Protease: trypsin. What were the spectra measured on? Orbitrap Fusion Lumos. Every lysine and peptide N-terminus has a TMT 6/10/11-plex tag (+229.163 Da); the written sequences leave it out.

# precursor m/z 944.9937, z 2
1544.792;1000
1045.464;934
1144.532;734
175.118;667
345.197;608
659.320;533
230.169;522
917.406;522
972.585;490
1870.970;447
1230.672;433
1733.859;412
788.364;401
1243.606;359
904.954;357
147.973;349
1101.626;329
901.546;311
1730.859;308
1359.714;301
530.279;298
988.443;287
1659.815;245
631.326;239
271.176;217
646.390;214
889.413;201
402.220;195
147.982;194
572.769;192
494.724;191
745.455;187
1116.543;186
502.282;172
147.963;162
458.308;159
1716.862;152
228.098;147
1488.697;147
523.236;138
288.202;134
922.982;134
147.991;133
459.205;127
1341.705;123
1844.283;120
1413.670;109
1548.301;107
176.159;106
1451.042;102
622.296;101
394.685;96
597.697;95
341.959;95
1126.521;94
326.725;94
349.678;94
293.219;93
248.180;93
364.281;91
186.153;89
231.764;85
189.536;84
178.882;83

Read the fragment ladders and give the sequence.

With m/z 944.9937 and charge 2+, the precursor has a neutral mass of 1887.973 Da.

y ladder as read from the C-terminus, with water plus a proton (19.018) as the base:
y1 175.118: +156.100 = R
y2 288.202: +113.084 = L/I
y4 458.308: +170.106 = a gap that fits A + V, or G + L/I (order open)
y6 646.390: +188.082 = a gap that fits S + T (order open)
y7 745.455: +99.065 = V
y 901.546: +156.091 = a gap that fits R, or G + V (order open)
y 972.585: +71.039 = A
y 1101.626: +129.041 = E
y 1230.672: +129.046 = E
y 1359.714: +129.042 = E
y 1544.792: +185.078 = a gap that fits A + N, or G + Q (order open)
Remaining mass between the last y ion and MH+: 344.19 = maybe D, after taking off the terminal +229.16

b ladder, read from the N-terminal end, beginning with a proton (1.007):
b1 345.197: +344.190 = maybe D, after taking off the terminal +229.16
b2 402.220: +57.023 = G
b3 530.279: +128.059 = Q
b4 659.320: +129.041 = E
b5 788.364: +129.044 = E
b6 917.406: +129.042 = E
b7 988.443: +71.037 = A
b8 1045.464: +57.021 = G
b9 1144.532: +99.068 = V
b10 1243.606: +99.074 = V
b 1488.697: +245.091 = a gap that fits M + N (order open)
Whole peptide (MH+, less water) minus the last b ion: 382.27 = unidentified residues

Given the precursor mass, the b ion at 1488.697 and the y ion at 458.308 break bonds that are 57.02 apart: G
Given the precursor mass, the b ion at 1488.697 and the y ion at 288.202 break bonds that are 113.09 apart: L/I

What the steps support is (344.190 Da)GQEEEAGVV(188.082 Da)GLLR; they leave the rest open. L = Leu or Ile.

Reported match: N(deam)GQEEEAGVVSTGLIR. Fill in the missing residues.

344.190 Da is (tmt)-N(deam), whose residues add up to 344.190.
188.082 Da is ST, whose residues add up to 188.080.
Total: 1887.974 Da calculated, 1887.973 Da from the precursor.

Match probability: 0.99
Matched peaks:
175.118,y1
230.169,cleaved tag
271.176,y2-NH3
288.202,y2
345.197,b1
402.220,b2
458.308,y4
502.282,a3
530.279,b3
631.326,a4
646.390,y6
659.320,b4
745.455,y7
788.364,b5
889.413,a6
901.546,y9
917.406,b6
972.585,y10
988.443,b7
1045.464,b8
1101.626,y11
1116.543,a9
1126.521,b9-H2O
1144.532,b9
1230.672,y12
1243.606,b10
1341.705,y13-H2O
1359.714,y13
1413.670,b12-H2O
1488.697,b13
1544.792,y15